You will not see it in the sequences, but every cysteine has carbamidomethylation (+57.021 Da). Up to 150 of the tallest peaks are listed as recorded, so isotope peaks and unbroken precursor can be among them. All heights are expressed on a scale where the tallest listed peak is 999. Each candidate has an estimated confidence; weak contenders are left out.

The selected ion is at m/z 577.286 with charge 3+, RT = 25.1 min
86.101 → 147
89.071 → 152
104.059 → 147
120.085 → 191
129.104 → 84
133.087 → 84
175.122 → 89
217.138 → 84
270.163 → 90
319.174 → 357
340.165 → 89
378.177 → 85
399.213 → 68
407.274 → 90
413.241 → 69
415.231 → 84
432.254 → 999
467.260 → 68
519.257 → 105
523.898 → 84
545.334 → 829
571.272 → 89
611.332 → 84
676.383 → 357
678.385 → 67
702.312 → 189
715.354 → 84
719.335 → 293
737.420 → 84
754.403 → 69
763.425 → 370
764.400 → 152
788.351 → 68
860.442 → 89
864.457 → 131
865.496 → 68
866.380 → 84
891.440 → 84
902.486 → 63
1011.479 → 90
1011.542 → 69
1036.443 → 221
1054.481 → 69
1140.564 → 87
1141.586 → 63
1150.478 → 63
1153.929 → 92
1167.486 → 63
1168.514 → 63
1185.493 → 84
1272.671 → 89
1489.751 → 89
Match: FGSNLAEFTSMLIGSR (almost certain)
Modified residues: none
Monoisotopic mass: 1728.8505 Da
Intensity explained: 54%
Bonds covered: 10 of 15
Neutral mass: 1728.836 Da
Order not fixed by the main ion series: F1-L5, G14-S15
Ion assignments: 175.12 y1, 319.17 y3, 432.25 y4, 545.33 y5, 676.38 y6, 763.43 y7, 864.46 y8, 1011.54 y9, 1140.56 y10, 519.26 b5, 719.34 b7, 1054.48 b10, 415.23 y4-NH3, 702.31 b7-NH3, 1168.51 b11-NH3

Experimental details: The sample: organism: Helicobacter pylori. Protease used: trypsin.